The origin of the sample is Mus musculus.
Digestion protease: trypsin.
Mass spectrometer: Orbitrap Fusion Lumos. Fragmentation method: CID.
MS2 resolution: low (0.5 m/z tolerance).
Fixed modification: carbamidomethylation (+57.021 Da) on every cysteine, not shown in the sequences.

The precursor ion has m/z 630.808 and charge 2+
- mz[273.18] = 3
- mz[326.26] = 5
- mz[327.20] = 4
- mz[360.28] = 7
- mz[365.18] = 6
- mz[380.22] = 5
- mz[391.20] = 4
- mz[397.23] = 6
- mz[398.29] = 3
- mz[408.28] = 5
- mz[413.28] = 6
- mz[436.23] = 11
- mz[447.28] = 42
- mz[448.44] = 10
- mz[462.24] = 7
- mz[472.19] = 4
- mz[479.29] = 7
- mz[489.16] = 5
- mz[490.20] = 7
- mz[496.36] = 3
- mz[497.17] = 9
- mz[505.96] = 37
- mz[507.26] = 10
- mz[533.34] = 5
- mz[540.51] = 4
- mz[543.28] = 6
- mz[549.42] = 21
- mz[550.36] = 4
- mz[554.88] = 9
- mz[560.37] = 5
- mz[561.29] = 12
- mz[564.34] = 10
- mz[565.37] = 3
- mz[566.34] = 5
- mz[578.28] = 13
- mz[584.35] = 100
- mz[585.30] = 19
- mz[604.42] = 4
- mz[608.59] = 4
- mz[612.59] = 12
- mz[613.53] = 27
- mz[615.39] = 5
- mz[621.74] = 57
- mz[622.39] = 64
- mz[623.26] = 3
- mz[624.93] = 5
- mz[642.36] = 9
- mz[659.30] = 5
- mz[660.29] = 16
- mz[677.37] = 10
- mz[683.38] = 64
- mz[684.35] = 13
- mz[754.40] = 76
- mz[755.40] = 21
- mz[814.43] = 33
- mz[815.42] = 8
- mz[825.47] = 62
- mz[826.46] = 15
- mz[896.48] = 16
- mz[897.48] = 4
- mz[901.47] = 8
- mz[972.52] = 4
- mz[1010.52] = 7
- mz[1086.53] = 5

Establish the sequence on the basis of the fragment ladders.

For the precursor at m/z 630.808 in charge state 2+, the neutral mass is 1259.601 Da.

For the y series, read from the C-terminus and start from water plus a proton (19.018):
y ion 360.28: +341.26 = an unassigned stretch
y ion 447.28: +87.00 = S
y ion 584.35: +137.07 = H
y ion 683.38: +99.03 = V
y ion 754.40: +71.02 = A
y ion 825.47: +71.07 = A
y ion 896.48: +71.01 = A
y ion 1010.52: +114.04 = N
Delta (MH+ - last y): 250.09 = a gap that fits H + L/I, or S + Y (order open)

The b ions, taken from the N-terminus, build up from a proton (1.007):
b ion 365.18: +364.17 = an unassigned stretch
b ion 436.23: +71.05 = A
b ion 507.26: +71.03 = A
b ion 578.28: +71.02 = A
b ion 677.37: +99.09 = V
b ion 814.43: +137.06 = H
b ion 901.47: +87.04 = S
b ion 972.52: +71.05 = A
b ion 1086.53: +114.01 = N
Delta (MH+ - H2O - last b): 156.07 = R

These steps get as far as [250.09 Da]NAAAVHSANR, leaving the gaps open.

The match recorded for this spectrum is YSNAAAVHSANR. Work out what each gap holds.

- YS: calculated 250.095, observed 250.09
Whole peptide: calculated 1259.601 Da, measured 1259.601.

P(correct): 99%
Matched peaks:
m/z 360.28: y3
m/z 365.18: b3
m/z 408.28: a4
m/z 413.28: y8++
m/z 436.23: b4
m/z 447.28: y4
m/z 448.44: y4 isotope
m/z 479.29: a5
m/z 489.16: b5-H2O
m/z 490.20: b5-NH3
m/z 505.96: y10++
m/z 507.26: b5
m/z 549.42: y11++
m/z 560.37: b6-H2O
m/z 561.29: b6-NH3
m/z 566.34: y5-H2O
m/z 578.28: b6
m/z 584.35: y5
m/z 585.30: y5 isotope
m/z 621.74: precursor-H2O++
m/z 659.30: b7-H2O
m/z 660.29: b7-NH3
m/z 677.37: b7
m/z 683.38: y6
m/z 684.35: y6 isotope
m/z 754.40: y7
m/z 755.40: y7 isotope
m/z 814.43: b8
m/z 815.42: b8 isotope
m/z 825.47: y8
m/z 826.46: y8 isotope
m/z 896.48: y9
m/z 897.48: y9 isotope
m/z 901.47: b9
m/z 972.52: b10
m/z 1010.52: y10
m/z 1086.53: b11